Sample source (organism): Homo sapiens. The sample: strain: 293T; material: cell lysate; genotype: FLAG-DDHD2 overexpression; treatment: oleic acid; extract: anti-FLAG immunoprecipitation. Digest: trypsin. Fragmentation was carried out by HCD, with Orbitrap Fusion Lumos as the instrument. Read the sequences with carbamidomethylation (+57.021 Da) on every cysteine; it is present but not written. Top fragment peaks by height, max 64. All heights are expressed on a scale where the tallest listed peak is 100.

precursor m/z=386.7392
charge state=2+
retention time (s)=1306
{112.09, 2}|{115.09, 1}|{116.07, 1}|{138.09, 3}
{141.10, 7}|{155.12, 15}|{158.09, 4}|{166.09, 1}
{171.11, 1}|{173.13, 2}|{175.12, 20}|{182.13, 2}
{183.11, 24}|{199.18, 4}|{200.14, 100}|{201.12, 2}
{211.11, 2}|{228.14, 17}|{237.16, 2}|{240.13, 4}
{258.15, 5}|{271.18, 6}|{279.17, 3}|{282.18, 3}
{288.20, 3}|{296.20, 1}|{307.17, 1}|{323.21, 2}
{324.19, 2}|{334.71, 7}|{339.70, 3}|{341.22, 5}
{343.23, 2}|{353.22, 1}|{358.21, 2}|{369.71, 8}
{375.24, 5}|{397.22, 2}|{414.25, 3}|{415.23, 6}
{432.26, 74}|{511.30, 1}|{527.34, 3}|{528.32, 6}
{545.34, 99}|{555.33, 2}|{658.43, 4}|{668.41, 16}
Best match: NLLGSLR
Confidence in the match: 0.99
Alternative assignments: -
Mods: none; Chemical formula: C33H61N11O10; Monoisotopic mass: 771.4603 Da; Precursor error: +4.6 ppm; Intensity explained: 82%; Protein match: Triacylglycerol hydrolase DDHD2 (DDHD2, O94830); Protein positions: 589-595; Neutral mass: 771.464 Da; Order not shown by the fragments: none
Identified fragments: immonium R-NH3 = 112.09, y1-NH3 = 158.09, int(LG) = 171.11, int(SL-CO) = 173.13, y1 = 175.12, int(SL-H2O) = 183.11, a2 = 200.14, int(SL) = 201.12, b2-NH3 = 211.11, b2 = 228.14, int(LGS-H2O) = 240.13, int(LGS) = 258.15, y2-NH3 = 271.18, y2 = 288.20, b3-H2O = 323.21, b3-NH3 = 324.19, b3 = 341.22, y3-NH3 = 358.21, y3 = 375.24, y4-H2O = 414.25, y4-NH3 = 415.23, y4 = 432.26, y5-H2O = 527.34, y5-NH3 = 528.32, y5 = 545.34, y6 = 658.43